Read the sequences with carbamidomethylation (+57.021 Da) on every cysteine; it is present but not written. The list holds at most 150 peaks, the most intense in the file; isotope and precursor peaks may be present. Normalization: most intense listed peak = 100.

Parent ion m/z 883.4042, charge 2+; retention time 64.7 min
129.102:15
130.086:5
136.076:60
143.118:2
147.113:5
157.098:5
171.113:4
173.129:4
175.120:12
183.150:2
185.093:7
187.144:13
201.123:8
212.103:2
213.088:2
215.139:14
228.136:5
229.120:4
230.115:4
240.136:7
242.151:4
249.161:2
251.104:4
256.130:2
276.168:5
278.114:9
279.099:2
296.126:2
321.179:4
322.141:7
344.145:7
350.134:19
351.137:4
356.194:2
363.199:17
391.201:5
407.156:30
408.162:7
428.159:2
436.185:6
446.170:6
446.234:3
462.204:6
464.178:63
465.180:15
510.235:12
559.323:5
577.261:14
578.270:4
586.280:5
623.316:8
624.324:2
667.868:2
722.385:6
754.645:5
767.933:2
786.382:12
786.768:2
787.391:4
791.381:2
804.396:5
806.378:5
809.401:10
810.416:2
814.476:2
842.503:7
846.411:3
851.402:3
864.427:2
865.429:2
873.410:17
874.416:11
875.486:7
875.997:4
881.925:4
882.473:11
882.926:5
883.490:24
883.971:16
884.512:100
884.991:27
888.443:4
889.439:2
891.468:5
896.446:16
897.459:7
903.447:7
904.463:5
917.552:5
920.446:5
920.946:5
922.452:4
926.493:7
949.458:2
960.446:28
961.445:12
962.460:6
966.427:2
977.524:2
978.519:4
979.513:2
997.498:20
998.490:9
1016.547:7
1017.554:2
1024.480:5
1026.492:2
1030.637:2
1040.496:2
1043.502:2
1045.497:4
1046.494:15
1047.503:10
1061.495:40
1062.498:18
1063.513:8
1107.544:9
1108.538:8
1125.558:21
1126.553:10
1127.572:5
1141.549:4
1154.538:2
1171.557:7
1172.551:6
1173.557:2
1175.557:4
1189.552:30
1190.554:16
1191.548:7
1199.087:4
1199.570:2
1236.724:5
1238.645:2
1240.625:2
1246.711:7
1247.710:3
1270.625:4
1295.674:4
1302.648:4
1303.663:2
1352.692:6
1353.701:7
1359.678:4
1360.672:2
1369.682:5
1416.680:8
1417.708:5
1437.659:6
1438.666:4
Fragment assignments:
175.12: y1
276.17: y2
363.20: y3
510.24: y4
623.32: y5
786.38: y6
873.41: y7
960.45: y8
1061.50: y9
1189.55: y10
1302.65: y11
1416.68: y13
350.13: b3
407.16: b4
464.18: b5
577.26: b6
806.38: b8
446.23: y4-CH4SO
559.32: y5-CH4SO
722.39: y6-CH4SO
896.45: y8-CH4SO
997.50: y9-CH4SO
1125.56: y10-CH4SO
586.28: y10-H2O²⁺
1238.65: y11-CH4SO
446.17: b5-H2O
322.14: a3
436.19: a5
143.12: int. GL-CO
171.11: int. GL
212.10: int. QT-H2O
228.14: int. GGL
230.12: int. QT
242.15: int. LQ
251.10: int. SY
278.11: int. YGG
356.19: int. GGLQ
391.20: int. YGGL
136.08: immonium Y
351.14: b3 13C
408.16: b4 13C
465.18: b5 13C
624.32: y5 13C
787.39: y6 13C
874.42: y7 13C
961.45: y8 13C
1062.50: y9 13C
1126.55: y10-CH4SO 13C
1190.55: y10 13C
1191.55: y10 13C2
Call: (fo)-SAYGGLQTSSYLM(ox)STR
Probability correct: 85%
Theoretical neutral mass: 1764.7989 Da
Share of listed intensity explained: 50%
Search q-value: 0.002
Neutral mass: 1764.794 Da

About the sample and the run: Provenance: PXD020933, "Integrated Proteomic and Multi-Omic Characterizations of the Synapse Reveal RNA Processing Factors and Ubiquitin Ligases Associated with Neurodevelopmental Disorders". The study covers Homo sapiens and Mus musculus. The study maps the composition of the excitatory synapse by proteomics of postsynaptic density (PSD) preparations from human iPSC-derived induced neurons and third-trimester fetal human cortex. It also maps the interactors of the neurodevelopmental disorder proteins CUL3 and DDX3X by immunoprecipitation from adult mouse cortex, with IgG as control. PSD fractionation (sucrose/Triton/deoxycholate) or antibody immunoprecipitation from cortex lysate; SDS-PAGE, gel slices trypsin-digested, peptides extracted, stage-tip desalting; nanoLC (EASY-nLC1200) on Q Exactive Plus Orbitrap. Conditions of this sample: strain: hiPSC-derived induced neurons; material: induced neurons; time: 3 weeks; extract: postsynaptic density fraction. The proteins had been digested by trypsin. Method used for fragmentation: HCD.